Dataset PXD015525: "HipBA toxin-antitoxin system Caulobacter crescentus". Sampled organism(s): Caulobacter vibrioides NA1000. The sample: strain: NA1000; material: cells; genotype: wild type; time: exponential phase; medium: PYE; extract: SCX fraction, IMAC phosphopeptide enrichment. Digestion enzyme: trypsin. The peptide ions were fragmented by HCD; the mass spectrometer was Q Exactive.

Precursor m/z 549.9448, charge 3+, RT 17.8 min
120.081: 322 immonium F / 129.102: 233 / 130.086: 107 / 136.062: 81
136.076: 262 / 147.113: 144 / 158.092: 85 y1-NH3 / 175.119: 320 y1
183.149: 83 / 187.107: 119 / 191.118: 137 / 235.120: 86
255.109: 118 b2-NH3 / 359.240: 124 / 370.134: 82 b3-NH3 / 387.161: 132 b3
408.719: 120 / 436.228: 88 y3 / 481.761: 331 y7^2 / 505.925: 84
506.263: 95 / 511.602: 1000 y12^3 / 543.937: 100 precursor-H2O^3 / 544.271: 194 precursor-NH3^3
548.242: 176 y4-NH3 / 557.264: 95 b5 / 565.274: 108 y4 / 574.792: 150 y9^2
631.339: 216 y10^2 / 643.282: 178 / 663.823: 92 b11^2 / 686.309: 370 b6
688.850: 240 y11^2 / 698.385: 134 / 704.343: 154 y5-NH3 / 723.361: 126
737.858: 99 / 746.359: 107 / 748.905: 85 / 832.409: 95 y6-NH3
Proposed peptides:
- DRDIGELQRENFR (prob. 99%)
Intensity explained: 65% | Bonds covered: 10 of 12 | Source protein: L-lysine/L-arginine carboxypeptidase (CCNA_02754, A0A0H3CAM5) | Residues: 321-333 | Order not fixed by the main ion series: L7-R9